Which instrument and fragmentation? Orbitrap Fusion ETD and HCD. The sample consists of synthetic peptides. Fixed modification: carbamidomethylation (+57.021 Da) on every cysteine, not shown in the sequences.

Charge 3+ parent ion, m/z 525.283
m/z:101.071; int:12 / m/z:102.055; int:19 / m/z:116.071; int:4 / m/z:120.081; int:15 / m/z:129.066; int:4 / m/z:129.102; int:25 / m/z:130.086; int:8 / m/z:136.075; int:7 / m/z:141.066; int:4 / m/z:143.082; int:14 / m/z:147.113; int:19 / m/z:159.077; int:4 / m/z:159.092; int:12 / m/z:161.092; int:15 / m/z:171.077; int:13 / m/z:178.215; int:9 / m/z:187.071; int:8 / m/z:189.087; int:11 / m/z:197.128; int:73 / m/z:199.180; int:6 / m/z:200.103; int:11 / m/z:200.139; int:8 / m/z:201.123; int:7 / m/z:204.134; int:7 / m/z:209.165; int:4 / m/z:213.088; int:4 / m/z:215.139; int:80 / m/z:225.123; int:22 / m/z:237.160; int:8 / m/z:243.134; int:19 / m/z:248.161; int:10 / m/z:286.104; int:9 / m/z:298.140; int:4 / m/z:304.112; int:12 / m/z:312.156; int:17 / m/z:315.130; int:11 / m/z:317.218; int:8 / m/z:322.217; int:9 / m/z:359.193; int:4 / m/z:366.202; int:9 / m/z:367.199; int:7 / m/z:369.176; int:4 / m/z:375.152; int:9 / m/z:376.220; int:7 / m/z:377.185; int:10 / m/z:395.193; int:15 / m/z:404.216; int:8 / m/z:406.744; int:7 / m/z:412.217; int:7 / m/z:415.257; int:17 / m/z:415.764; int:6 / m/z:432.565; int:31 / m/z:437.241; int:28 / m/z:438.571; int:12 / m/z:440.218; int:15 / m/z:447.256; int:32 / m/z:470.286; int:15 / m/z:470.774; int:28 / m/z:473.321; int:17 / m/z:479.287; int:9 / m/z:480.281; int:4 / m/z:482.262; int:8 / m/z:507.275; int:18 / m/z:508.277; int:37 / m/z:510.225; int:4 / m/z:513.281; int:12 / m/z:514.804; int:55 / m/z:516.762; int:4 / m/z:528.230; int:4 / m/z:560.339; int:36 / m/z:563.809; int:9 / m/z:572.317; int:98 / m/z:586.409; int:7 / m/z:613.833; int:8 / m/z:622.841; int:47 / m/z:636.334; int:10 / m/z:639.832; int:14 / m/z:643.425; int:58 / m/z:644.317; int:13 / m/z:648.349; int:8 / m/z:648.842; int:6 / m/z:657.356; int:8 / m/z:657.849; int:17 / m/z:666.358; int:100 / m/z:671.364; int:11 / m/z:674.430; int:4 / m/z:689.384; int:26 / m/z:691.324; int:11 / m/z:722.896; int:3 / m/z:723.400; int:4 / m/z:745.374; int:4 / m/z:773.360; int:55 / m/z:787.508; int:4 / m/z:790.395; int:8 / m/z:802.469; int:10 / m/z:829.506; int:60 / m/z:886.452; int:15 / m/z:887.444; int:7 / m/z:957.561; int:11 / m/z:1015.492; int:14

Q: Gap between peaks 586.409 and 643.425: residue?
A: With a residue mass of 57.021, glycine (G) matches the gap of 57.016.

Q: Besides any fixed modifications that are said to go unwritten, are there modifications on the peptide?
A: No, none.

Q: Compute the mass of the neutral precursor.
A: 1572.827 Da, obtained as 3 × (m/z − 1.00728).

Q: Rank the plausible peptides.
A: ELSTDAQWGIRLGK
Assignment confidence: confident

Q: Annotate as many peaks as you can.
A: imm. Q 101.071 | a1 102.055 | y1-H2O 129.102 | y1-NH3 130.086 | y1 147.113 | int DA-CO 159.077 | imm. W 159.092 | int ST-CO 161.092 | int ST-H2O 171.077 | int DA 187.071 | int ST 189.087 | int AQ 200.103 | int LS 201.123 | y2 204.134 | a2 215.139 | b2-H2O 225.123 | b2 243.134 | int STD-H2O 286.104 | int STD 304.112 | b3-H2O 312.156 | int DAQ 315.130 | y3 317.218 | y6++ 322.217 | int STDA 375.152 | y7-NH3++ 406.744 | y7++ 415.257 | y7++ isotope 415.764 | y8-NH3++ 470.774 | y4 473.321 | y8++ 479.287 | y13+++ 482.262 | y9++ 514.804 | b5-H2O 528.230 | y10-NH3++ 563.809 | y10++ 572.317 | y5 586.409 | y11-H2O++ 613.833 | y11++ 622.841 | y6 643.425 | y12-H2O++ 657.356 | y12-NH3++ 657.849 | y12++ 666.358 | y13++ 722.896 | y13++ isotope 723.400 | y7 829.506 | y8 957.561